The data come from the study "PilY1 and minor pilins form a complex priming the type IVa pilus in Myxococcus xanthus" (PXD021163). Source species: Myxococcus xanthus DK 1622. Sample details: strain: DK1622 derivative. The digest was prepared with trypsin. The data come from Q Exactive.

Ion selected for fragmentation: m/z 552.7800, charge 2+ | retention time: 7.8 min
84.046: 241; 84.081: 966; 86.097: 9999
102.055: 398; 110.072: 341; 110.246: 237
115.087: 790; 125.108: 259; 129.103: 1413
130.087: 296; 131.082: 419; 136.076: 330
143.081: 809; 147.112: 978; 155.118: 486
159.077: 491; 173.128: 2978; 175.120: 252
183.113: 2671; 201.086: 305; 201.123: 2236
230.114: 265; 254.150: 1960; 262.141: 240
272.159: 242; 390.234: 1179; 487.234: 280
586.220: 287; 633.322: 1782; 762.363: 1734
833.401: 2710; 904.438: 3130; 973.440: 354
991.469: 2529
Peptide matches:
1. LSAAENEGSVK, confident
Modified residues: none | Formula: C45H77N13O19 | Mass error: -0.4 ppm | Intensity explained: 94% | Bonds covered: 7 of 10 | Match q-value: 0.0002 | Protein: Type IV pilus secretin PilQ (pilQ, Q1D0B4) | Location: 734-744 | Taxon: Myxococcus xanthus | Precursor neutral mass: 1103.545 Da
Ions assigned:
84.046: 241 imm(E-H2O); 84.081: 966 imm(K-NH3); 86.097: 9999 imm(L/I)
102.055: 398 imm(E); 110.072: 341 unknown; 110.246: 237 unknown
115.087: 790 int(AA-CO); 125.108: 259 unknown; 129.103: 1413 y1-H2O
130.087: 296 y1-NH3; 131.082: 419 int(SA-CO); 136.076: 330 unknown
143.081: 809 int(AA); 147.112: 978 y1; 155.118: 486 unknown
159.077: 491 int(SA); 173.128: 2978 a2; 175.120: 252 unknown
183.113: 2671 b2-H2O; 201.086: 305 int(AE); 201.123: 2236 b2
230.114: 265 int(SAA); 254.150: 1960 b3-H2O; 262.141: 240 unknown
272.159: 242 b3; 390.234: 1179 y4; 487.234: 280 y10-H2O++
586.220: 287 unknown; 633.322: 1782 y6; 762.363: 1734 y7
833.401: 2710 y8; 904.438: 3130 y9; 973.440: 354 unknown
991.469: 2529 y10